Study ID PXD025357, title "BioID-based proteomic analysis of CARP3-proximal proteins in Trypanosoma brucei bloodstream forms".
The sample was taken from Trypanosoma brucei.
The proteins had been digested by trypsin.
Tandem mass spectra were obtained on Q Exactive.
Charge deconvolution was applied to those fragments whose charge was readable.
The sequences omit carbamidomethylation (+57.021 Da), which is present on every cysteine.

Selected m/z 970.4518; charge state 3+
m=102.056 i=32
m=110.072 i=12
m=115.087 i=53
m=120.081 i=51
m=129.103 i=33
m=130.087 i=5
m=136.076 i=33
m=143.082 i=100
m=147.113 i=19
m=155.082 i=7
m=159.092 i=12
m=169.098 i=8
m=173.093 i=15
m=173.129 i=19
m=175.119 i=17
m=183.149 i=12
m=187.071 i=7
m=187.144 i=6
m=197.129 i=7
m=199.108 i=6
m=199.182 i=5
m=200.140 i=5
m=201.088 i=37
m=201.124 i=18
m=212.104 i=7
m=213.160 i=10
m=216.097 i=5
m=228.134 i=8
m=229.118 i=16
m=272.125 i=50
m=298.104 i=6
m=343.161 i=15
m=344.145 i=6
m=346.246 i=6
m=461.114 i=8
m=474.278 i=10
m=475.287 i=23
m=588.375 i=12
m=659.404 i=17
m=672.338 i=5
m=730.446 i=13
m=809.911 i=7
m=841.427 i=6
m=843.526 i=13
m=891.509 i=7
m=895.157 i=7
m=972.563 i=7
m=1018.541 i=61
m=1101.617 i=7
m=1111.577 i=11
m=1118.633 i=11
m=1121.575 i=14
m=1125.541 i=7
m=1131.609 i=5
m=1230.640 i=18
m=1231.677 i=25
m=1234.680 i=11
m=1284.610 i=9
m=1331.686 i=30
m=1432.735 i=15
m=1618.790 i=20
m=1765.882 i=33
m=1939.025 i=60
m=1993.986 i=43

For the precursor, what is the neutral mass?
Evaluating 3 × (m/z − 1.00728) gives 2908.334 Da.

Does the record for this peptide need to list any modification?
Nope.

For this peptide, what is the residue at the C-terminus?
Lysine (K)

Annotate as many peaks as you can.
b2 at 143.082 | a2 at 115.087 | immonium F at 120.081 | b3 at 272.125 | y18 at 1993.986 | internal AE at 201.088 | y1-H2O at 129.103 | y16 at 1765.882 | immonium E at 102.056 | y12 at 1331.686 | y4 at 475.287 | y15 at 1618.790 | y1 at 147.113 | y11 at 1230.640 | internal DI-CO at 201.124 | y6 at 659.404 | internal DI at 229.118 | y13 at 1432.735 | b4 at 343.161 | internal AE-CO at 173.093 | y8 at 843.526 | y7 at 730.446 | y5 at 588.375 | y20++ at 1111.577 | internal DDDD at 461.114 | y10 at 1101.617 | internal AD at 187.071 | y9 at 972.563 | y15++ at 809.911 | y3 at 346.246 | internal DDI at 344.145 | y1-NH3 at 130.087 | internal AK at 200.140

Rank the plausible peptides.
  AAEADDDDIDLFGETTEEELAALEAKK 0.99

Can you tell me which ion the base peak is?
m/z 143.082 is identified as b2, representing the first 2 residues (AA), charge 1+.

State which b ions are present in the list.
b2, b3 and b4.

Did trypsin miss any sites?
1 missed, following K26.